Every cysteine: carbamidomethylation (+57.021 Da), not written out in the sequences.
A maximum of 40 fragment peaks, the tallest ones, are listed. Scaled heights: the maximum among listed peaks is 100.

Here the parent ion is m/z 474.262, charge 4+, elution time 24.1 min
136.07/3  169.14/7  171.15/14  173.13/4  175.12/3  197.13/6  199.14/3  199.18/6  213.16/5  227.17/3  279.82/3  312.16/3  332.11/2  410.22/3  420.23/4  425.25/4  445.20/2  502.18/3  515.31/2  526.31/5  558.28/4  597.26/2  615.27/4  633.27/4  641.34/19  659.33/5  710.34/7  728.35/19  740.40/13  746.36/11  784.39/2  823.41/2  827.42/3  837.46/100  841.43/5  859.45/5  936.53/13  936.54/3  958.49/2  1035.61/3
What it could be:
1. LLDTDTSIVVPVDTHIR (99%)
Calculated monoisotopic mass: 1893.0207 Da | Explained intensity: 79% | Cleavages seen: 10 of 16 | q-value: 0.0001
Ion assignments: 175.12 y1; 526.31 y4; 641.34 y5; 740.40 y6; 837.46 y7; 279.82 y7(3+); 936.53 y8; 1035.61 y9; 558.28 b5; 659.33 b6; 746.36 b7; 859.45 b8; 728.35 b7-18; 841.43 b8-18; 199.18 a2; 171.15 internal VV-28; 197.13 internal VP; 199.14 internal VV; 213.16 internal IV; 312.16 internal PVD; 332.11 internal DTD

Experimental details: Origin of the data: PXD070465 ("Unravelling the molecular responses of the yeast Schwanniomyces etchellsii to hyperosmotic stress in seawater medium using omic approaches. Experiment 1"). Sample conditions: organism: Schwanniomyces etchellsii; strain: CECT 11406; material: yeast cells. Proteolysis: trypsin. The spectra were recorded on TripleTOF 6600+.